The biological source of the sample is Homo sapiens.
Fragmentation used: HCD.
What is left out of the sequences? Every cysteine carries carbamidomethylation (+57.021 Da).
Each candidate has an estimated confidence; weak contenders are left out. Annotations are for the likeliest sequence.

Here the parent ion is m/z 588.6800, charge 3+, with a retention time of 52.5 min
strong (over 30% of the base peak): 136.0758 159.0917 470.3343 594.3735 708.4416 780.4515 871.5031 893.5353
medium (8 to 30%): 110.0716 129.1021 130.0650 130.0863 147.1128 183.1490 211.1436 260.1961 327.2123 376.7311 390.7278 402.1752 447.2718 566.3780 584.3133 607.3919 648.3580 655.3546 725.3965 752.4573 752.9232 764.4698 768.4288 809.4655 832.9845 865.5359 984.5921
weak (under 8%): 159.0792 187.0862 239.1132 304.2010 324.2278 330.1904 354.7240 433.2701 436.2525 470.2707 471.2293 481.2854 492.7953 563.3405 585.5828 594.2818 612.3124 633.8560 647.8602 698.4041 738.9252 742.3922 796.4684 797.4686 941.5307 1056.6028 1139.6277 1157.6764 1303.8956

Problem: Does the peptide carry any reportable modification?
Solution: None.

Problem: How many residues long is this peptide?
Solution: 15 residues in total.

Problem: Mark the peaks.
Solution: 147.1128 -> y1+ +K, 260.1961 -> y2+ +I, 470.3343 -> y4+ +PL, 607.3919 -> y5+ +H, 304.2010 -> y5++, 708.4416 -> y6+ +T, 354.7240 -> y6++, 871.5031 -> y7+ +Y, 436.2525 -> y7++, 984.5921 -> y8+ +L, 492.7953 -> y8++, 797.4686 -> y13++, 832.9845 -> y14++ +A, 327.2123 -> b3+ +VAR, 481.2854 -> b5+ +PG, 594.3735 -> b6+ +L, 780.4515 -> b7+ +W, 390.7278 -> b7++, 893.5353 -> b8+ +L, 447.2718 -> b8++, 1056.6028 -> b9+ +Y, 647.8602 -> b11++ +TH, 752.9232 -> b13++ +PL, 809.4655 -> b14++ +I, 129.1021 -> y1-H2O+, 130.0863 -> y1-NH3+, 633.8560 -> y10-NH3++, 1139.6277 -> b10-H2O+, 566.3780 -> a6+, 752.4573 -> a7+, 865.5359 -> a8+, 183.1490 -> internal PL-CO, 211.1436 -> internal PL, 239.1132 -> internal TH, 324.2278 -> internal PLI, 402.1752 -> internal YTH, 110.0716 -> Imm-H, 136.0758 -> Imm-Y, 159.0917 -> Imm-W

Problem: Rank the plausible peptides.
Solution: VARPGLWLYTHPLIK (good, 90%)

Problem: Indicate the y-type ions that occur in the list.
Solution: y1, y2, y4, y5, y6, y7, y8, y13 and y14.

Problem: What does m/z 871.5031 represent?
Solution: The ion at m/z 871.5031 is y7+, corresponding to the last 7 residues (YTHPLIK), charge 1+.

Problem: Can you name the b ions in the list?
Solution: b3, b5, b6, b7, b8, b9, b11, b13 and b14.